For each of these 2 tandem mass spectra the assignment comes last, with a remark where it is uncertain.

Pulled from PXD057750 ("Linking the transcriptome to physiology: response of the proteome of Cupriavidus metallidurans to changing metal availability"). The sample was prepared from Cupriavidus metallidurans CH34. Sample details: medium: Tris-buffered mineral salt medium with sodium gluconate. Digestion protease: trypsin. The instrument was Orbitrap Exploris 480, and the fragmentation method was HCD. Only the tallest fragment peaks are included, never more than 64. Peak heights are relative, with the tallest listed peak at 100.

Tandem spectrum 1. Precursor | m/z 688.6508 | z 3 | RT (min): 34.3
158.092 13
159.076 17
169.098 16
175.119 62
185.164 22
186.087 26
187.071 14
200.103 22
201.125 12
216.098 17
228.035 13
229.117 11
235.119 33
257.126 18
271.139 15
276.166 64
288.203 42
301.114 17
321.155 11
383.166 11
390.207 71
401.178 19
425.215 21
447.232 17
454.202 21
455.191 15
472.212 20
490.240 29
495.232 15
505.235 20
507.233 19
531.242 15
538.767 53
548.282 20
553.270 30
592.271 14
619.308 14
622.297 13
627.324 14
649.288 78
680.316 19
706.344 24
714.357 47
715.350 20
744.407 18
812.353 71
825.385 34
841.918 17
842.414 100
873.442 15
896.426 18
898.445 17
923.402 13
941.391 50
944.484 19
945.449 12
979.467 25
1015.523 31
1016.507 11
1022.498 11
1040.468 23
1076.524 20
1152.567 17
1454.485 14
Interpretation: SGAGQAPAANAQVEYGSN[Deamidated]NTR
Chance of being right: 0.60
Alternative assignments: SGAGQAPAANAQVEYGSNN[Deamidated]TR (prob. 0.40)
The doubt is over which residue is modified.
Protein match: Outer membrane cobalamin receptor, TonB dependent(BtuB) (btuB, Q1LJL4)
Species: Cupriavidus metallidurans
Observed mass: 2062.931 Da
Matched peaks, assuming the first:
y1: 175.119
y2: 276.166
y3: 390.207
y4: 505.235
y5: 592.271
y6: 649.288
y7: 812.353
y8: 941.391
y9: 1040.468
b3: 216.098
b5: 401.178
b6: 472.212
b10: 825.385
b11: 896.426
y1-NH3: 158.092
b5-H2O: 383.166
b6-H2O: 454.202
b6-NH3: 455.191
b8-H2O: 622.297
GAG internal: 186.087
AGQ internal: 257.126
PAANA internal: 425.215
PAANAQ internal: 553.270

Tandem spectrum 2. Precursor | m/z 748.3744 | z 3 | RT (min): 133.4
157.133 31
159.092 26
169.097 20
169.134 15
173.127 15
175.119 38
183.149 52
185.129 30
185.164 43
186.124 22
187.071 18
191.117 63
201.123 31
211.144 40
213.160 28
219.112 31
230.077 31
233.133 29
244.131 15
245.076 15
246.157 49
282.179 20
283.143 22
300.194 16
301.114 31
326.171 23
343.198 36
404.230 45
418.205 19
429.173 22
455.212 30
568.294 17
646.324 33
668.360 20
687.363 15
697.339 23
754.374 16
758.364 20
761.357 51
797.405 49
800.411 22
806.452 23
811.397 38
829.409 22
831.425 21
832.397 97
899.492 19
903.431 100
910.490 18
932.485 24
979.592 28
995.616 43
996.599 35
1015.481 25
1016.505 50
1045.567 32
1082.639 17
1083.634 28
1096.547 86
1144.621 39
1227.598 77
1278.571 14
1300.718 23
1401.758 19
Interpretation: KDVPLDEIEGMLAAN[Deamidated]NQWAK
Chance of being right: 0.80
Alternative assignments: KDVPLDEIEGMLAANN[Deamidated]QWAK (prob. 0.10)
The doubt is over which residue is modified.
Protein match: Aspartate-semialdehyde dehydrogenase (asd, Q1LKH8)
Species: Cupriavidus metallidurans
Observed mass: 2242.101 Da
Matched peaks, assuming the first:
y3: 404.230
y5: 646.324
y6: 761.357
y7: 832.397
y8: 903.431
y9: 1016.505
b2: 244.131
b3: 343.198
b6: 668.360
b7: 797.405
b8: 910.490
b10: 1096.547
b11: 1227.598
y2-NH3: 201.123
b3-NH3: 326.171
AN[Deamidated]N internal: 301.114
AN[Deamidated]NQ internal: 429.173
PLDE internal: 455.212
PLDEI internal: 568.294
PLDEIE internal: 697.339
imm W: 159.092